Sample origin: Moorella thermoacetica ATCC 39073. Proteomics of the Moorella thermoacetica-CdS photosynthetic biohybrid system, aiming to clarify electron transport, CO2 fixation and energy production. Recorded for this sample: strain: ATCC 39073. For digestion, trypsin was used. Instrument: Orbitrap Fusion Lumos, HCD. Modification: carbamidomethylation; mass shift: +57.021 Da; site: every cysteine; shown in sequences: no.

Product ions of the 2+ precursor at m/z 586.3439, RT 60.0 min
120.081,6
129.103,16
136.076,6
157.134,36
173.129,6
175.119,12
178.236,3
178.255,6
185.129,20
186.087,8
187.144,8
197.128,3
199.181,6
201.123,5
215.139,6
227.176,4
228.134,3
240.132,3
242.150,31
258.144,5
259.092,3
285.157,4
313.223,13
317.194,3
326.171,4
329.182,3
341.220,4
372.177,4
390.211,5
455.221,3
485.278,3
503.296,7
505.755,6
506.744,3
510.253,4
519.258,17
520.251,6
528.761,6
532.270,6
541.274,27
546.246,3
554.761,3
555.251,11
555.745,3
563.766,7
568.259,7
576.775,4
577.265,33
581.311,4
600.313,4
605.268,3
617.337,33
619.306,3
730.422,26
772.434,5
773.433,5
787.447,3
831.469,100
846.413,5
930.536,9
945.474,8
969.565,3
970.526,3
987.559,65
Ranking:
1. ALGVTINLNTR (confident, 99%)
Modified residues: none | Elemental formula: C50H90N16O16 | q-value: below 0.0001 | Neutral mass: 1170.673 Da
Fragment ions: 175.119 is y1; 390.211 is y3; 503.296 is y4; 617.337 is y5; 730.422 is y6; 831.469 is y7; 930.536 is y8; 987.559 is y9; 185.129 is b2; 242.150 is b3; 341.220 is b4; 485.278 is y4-H2O; 600.313 is y5-NH3; 970.526 is y9-NH3; 157.134 is a2; 313.223 is a4; 173.129 is internal VT-CO; 187.144 is internal TI-CO; 197.128 is internal TI-H2O; 201.123 is internal VT; 215.139 is internal TI; 228.134 is internal IN; 258.144 is internal GVT; 329.182 is internal TIN